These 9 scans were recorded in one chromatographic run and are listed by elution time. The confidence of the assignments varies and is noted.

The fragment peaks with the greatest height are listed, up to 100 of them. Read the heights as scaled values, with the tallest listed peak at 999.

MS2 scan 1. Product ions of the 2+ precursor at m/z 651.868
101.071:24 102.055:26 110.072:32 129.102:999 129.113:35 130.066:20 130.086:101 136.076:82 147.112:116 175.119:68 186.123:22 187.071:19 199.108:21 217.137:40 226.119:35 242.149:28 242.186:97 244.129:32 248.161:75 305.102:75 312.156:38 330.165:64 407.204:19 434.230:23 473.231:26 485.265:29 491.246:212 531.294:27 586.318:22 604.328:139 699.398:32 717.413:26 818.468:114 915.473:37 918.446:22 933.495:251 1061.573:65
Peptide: GALKDTIIGE(+14.02)GSK
Assignment confidence: 0.75
Could also be: none in contention
Measured neutral mass: 1301.721 Da
Assignments:
101.071	a2
129.102	y1-H2O
130.086	y1-NH3
147.112	y1
242.149	b3
242.186	internal LK
244.129	internal KD
312.156	internal DTI-H2O
330.165	internal DTI
434.230	y4
473.231	y5-H2O
485.265	b5
491.246	y5
531.294	y10++
586.318	b6
604.328	y6
699.398	b7
717.413	y7
818.468	y8
915.473	y9-H2O
933.495	y9
1061.573	y10

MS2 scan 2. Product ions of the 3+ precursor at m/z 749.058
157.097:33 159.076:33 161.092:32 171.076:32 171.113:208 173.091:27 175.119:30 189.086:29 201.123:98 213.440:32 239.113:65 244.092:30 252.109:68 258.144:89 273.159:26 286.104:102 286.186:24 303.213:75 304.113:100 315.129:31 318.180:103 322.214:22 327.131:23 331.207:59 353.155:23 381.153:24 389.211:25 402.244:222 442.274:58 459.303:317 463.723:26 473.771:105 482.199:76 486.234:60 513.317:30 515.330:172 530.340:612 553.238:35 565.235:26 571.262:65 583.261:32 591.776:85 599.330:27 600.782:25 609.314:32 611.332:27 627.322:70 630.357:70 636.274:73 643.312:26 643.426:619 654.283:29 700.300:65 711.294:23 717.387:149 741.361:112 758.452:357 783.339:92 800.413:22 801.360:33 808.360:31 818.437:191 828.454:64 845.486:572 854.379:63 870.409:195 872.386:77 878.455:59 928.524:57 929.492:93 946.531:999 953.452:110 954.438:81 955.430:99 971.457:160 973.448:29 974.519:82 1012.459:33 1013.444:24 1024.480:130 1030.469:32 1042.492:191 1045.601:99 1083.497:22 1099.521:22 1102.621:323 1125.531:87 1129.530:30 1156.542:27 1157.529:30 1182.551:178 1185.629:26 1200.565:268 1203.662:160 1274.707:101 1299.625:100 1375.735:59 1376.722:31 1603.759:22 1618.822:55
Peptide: unassigned
Measured neutral mass: 2244.152 Da

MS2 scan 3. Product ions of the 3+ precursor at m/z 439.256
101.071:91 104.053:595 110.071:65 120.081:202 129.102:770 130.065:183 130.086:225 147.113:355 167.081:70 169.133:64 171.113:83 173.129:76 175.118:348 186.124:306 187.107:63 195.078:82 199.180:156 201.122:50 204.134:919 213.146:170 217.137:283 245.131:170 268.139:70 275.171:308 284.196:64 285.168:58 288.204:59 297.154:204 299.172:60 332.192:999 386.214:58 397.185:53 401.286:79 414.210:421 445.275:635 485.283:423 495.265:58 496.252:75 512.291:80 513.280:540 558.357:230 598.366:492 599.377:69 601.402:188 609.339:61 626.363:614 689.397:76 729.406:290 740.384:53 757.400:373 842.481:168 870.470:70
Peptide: QREVLMLLGAGK with an M+1 precursor
Assignment confidence: 0.99
Could also be: none in contention
Molecular formula: C57H103N17O16S | Protein: Regulatory protein, luxR family (SAMN04488557_2385, A0A1I7NJ28) | Position in protein: 151-162 | Measured neutral mass: 1314.746 Da (M+1 peak)
Assignments:
101.071	a1
104.053	imm. M
129.102	y1-H2O
130.086	y1-NH3
147.113	y1
171.113	internal LG
186.124	y2-H2O
187.107	y2-NH3
204.134	y2
217.137	internal LM-CO
245.131	internal LM
268.139	b2-NH3
275.171	y3
284.196	internal LLG
285.168	b2
299.172	internal LGAG
332.192	y4
386.214	a3
397.185	b3-NH3
414.210	b3
445.275	y5
485.283	a4
495.265	b4-H2O
496.252	b4-NH3
512.291	b9-NH3++
513.280	b4
558.357	y6
598.366	a5
609.339	b5-NH3
626.363	b5
689.397	y7
729.406	a6
740.384	b6-NH3
757.400	b6
870.470	b7

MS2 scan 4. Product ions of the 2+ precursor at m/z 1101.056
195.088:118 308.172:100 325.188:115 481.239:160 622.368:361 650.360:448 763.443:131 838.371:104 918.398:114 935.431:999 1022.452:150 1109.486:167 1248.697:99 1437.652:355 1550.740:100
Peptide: ASLAIGHIGGTISSPPMENGYK with an M+1 precursor
Assignment confidence: 0.90
Could also be: none in contention
Molecular formula: C96H154N26O31S | Protein: Response regulator receiver domain-containing protein (SAMN04488557_3938, A0A1I7NW91) | Position in protein: 351-372 | Measured neutral mass: 2200.097 Da (M+1 peak)
Assignments:
195.088	internal GH
308.172	internal IGH
325.188	b4-H2O
481.239	y4
650.360	b7
763.443	b8
838.371	y7
918.398	y8-NH3
935.431	y8
1022.452	y9
1109.486	y10
1437.652	y14
1550.740	y15

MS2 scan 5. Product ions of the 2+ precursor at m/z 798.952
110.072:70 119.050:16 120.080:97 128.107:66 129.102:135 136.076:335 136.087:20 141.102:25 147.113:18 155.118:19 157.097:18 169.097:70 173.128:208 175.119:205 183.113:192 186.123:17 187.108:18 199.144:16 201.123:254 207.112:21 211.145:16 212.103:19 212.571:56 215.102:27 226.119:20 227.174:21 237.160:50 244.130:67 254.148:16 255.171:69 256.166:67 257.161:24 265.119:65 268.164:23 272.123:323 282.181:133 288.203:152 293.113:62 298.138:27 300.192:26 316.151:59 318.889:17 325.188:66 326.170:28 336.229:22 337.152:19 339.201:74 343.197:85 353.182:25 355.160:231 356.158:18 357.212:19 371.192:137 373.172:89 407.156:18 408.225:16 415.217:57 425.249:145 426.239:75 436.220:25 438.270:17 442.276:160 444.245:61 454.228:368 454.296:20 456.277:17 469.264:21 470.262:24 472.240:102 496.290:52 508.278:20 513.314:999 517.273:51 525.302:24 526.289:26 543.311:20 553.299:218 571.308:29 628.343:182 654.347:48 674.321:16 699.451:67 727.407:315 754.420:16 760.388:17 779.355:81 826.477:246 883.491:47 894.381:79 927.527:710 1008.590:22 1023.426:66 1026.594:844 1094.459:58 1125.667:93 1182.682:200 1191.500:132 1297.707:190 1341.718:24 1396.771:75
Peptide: VTVDGVVTVVD(+14.02)GPAVR
Assignment confidence: 0.70
Could also be: none in contention
Measured neutral mass: 1595.889 Da
Assignments:
129.102	internal GV-CO
141.102	internal PA-CO
157.097	internal GV
169.097	internal PA
173.128	a2
175.119	y1
183.113	b2-H2O
187.108	internal VD-CO
199.144	internal VV
201.123	b2
215.102	internal VD
226.119	internal GPA
256.166	internal GVV
257.161	y2-NH3
268.164	internal PAV
272.123	internal VDG
282.181	b3-H2O
298.138	internal TVD-H2O
300.192	b3
316.151	internal TVD
325.188	internal GPAV
355.160	internal D(+14.02)GPA
357.212	internal GVVT
371.192	internal VDGV
373.172	internal TVDG
415.217	b4
425.249	y4-NH3
442.276	y4
444.245	a5
454.228	b5-H2O
472.240	b5
543.311	a6
553.299	b6-H2O
571.308	b6
628.343	y6
727.407	y7
826.477	y8
927.527	y9
1008.590	y10-H2O
1026.594	y10
1125.667	y11
1182.682	y12
1297.707	y13
1396.771	y14

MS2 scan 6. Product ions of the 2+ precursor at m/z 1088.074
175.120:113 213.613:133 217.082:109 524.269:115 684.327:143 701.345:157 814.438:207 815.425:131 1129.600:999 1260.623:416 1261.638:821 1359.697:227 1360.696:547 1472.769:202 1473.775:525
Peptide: LSDTANVLVMPAFHAASISTK with an M+2 precursor
Assignment confidence: 0.90
Could also be: none in contention
Molecular formula: C96H157N25O30S | Protein: Allosteric NADP-dependent malic enzyme (SAMN04488557_3471, A0A1I7NTR5) | Position in protein: 701-721 | Measured neutral mass: 2174.133 Da (M+2 peak)
Assignments:
217.082	internal DT
684.327	b7-NH3
701.345	b7
814.438	b8
1129.600	y11
1260.623	y12
1359.697	b13
1360.696	b13 isotope
1472.769	y14
1473.775	y14 isotope

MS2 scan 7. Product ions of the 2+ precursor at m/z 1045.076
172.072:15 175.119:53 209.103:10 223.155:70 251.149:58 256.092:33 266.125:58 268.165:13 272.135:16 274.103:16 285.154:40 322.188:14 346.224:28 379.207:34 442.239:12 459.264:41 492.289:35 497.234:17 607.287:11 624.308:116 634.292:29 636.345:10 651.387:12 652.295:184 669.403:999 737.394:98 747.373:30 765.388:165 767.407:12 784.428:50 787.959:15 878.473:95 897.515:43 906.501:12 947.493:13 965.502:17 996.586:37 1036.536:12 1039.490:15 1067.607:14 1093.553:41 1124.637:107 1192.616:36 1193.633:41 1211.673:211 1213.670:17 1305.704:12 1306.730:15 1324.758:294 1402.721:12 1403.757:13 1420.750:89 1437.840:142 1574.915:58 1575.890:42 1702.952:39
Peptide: no peptide assigned
Measured neutral mass: 2088.137 Da

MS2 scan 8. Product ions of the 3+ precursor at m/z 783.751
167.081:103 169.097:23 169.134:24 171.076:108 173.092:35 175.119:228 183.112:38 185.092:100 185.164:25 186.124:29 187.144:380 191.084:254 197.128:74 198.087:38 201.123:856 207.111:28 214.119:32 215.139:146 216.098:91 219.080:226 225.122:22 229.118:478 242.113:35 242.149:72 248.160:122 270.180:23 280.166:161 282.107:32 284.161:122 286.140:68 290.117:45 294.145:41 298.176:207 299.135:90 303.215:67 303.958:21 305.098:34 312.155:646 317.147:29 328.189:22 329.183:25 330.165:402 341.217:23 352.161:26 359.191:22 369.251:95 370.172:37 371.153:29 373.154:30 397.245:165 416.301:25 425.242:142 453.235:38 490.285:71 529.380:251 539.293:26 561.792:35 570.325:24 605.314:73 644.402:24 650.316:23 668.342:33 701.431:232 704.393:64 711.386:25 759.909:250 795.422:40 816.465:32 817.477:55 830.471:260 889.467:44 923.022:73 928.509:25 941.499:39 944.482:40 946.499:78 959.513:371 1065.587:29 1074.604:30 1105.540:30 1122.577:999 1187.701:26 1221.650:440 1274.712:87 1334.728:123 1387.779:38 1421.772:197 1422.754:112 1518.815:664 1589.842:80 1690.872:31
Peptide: DLTLQSTAPSLVYEEGDLIKR with an M+1 precursor
Assignment confidence: 0.99
Could also be: none in contention
Molecular formula: C103H170N26O36 | Protein: Ribonuclease E (rne, N0B2L6) | Position in protein: 397-417 | Measured neutral mass: 2348.231 Da (M+1 peak)
Assignments:
167.081	internal PS-H2O
169.097	internal AP
173.092	internal TA
175.119	y1
185.092	internal PS
187.144	internal LT-CO
197.128	internal LT-H2O
198.087	internal QS-H2O
201.123	a2
215.139	internal LT
216.098	internal QS
229.118	b2
242.149	internal LQ
280.166	internal PSL-H2O
286.140	internal GDL
298.176	internal PSL
299.135	internal QST-H2O
303.215	y2
312.155	b3-H2O
317.147	internal QST
329.183	internal LQS
330.165	b3
397.245	internal PSLV
416.301	y3
425.242	b4-H2O
529.380	y4
561.792	y9++
644.402	y5
701.431	y6
711.386	y12++
759.909	y13++
795.422	y14++
830.471	y7
889.467	y16++
941.499	y8-H2O
959.513	y8
1105.540	y9-NH3
1122.577	y9
1221.650	y10
1334.728	y11
1421.772	y12
1518.815	y13
1589.842	y14

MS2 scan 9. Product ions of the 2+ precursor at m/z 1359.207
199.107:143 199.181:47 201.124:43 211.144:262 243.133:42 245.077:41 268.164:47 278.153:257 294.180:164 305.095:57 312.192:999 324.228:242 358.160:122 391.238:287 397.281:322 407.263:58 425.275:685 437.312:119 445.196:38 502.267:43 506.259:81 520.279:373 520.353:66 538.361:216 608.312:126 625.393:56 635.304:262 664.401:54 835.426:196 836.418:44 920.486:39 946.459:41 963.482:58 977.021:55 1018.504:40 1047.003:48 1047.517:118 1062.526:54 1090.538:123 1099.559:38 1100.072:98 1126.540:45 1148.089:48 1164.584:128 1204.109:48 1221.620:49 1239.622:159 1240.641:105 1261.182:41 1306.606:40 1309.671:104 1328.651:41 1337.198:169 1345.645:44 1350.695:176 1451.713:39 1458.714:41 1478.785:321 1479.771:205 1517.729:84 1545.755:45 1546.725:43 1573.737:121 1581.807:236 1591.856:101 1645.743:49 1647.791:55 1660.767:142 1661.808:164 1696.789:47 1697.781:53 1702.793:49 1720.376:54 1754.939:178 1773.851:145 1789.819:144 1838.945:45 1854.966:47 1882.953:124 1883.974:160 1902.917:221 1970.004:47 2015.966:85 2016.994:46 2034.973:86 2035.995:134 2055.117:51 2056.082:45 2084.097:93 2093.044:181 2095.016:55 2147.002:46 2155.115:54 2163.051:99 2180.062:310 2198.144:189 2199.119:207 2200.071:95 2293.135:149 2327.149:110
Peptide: TPLIISGPLEDRADLYQQ(+0.98)IDALM(+15.99)K
Assignment confidence: 0.70
Could also be: TPLIISGPLEDRADLYQ(+0.98)QIDALM(+15.99)K [0.25]
The site of the modification is ambiguous.
Protein: Protein translocase subunit SecA (secA, A0A1I7NS47) | Position in protein: 223-246 | Measured neutral mass: 2716.399 Da
Assignments under the best match:
199.107	b2
201.124	internal IS
211.144	internal PL
243.133	internal LE
245.077	internal ED
268.164	internal GPL
294.180	b3-H2O
312.192	b3
324.228	internal PLI
358.160	internal LED
397.281	a4
407.263	b4-H2O
425.275	b4
437.312	internal PLII
520.353	b5-H2O
538.361	b5
625.393	b6
664.401	b7-H2O
835.426	y7
946.459	y8-NH3
963.482	y8
1018.504	y17++
1047.003	y18++
1090.538	y19++
1126.540	y9
1204.109	b22-NH3++
1221.620	y10-H2O
1239.622	y10
1350.695	precursor-NH3++
1478.785	b14
1581.807	y13
1591.856	b15
1696.789	y14
1697.781	y14 isotope
1754.939	b16
1882.953	b17
2035.995	y17
2093.044	y18
2163.051	y19-NH3
2180.062	y19
2293.135	y20

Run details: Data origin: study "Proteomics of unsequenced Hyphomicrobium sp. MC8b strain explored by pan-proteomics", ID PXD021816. The analysed material came from Hyphomicrobium sp. MC8b. The protease here was trypsin. These spectra were measured on Q Exactive HF.